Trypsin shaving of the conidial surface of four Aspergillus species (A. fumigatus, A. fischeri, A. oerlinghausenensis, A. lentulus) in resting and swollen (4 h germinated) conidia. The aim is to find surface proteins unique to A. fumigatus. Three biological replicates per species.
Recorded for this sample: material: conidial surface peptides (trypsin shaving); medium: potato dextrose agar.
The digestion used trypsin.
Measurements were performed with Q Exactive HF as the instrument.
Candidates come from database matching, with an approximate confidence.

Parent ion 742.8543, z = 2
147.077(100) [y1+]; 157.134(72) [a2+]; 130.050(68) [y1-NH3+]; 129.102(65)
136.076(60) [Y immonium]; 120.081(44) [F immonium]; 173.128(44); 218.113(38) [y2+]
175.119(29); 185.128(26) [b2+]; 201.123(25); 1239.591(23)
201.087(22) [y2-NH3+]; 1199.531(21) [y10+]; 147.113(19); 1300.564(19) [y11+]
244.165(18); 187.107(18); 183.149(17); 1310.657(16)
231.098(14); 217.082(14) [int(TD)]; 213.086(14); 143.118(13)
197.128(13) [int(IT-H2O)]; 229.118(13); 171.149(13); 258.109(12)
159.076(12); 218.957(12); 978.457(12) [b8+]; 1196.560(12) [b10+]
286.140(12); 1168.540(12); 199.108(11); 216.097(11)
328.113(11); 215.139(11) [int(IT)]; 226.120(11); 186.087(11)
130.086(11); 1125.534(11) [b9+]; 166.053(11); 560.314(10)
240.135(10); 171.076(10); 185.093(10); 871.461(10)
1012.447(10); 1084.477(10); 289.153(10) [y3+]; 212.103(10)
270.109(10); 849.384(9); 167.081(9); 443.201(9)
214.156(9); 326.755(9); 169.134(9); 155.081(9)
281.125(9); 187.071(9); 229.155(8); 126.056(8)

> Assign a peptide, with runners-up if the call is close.
AITDYEREFAAAQ (confident)

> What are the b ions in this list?
b2, b8, b9 and b10.